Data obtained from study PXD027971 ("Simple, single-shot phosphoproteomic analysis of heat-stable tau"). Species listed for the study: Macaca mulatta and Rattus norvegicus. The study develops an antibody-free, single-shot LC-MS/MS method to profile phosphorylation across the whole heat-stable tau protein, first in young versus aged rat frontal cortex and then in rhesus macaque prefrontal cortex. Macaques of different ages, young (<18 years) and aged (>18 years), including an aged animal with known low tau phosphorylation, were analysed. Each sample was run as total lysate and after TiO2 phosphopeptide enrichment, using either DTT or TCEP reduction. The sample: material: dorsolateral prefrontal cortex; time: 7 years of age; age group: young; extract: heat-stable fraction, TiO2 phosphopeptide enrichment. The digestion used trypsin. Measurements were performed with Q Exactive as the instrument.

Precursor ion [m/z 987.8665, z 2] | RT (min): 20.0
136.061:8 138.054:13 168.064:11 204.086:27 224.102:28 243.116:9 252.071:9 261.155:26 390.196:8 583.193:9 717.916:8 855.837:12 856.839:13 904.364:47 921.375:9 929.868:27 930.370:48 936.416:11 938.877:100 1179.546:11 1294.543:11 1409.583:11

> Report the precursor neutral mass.
Result 1973.718 Da; calc: (m/z − 1.00728) × 2.

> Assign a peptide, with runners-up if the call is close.
#1 S[Phospho]PGDEDDKDC[Carbamidomethyl]KEEENK - 99%

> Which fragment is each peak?
261.155 is y_2 | 390.196 is y_3 | 936.416 is y_7 | 1179.546 is y_9 | 1294.543 is y_10 | 1409.583 is y_11 | 855.837 is y_14++ | 904.364 is y_15++ | 224.102 is b_3-H3PO4 | 583.193 is b_6-H3PO4 | 938.877 is p-H3PO4++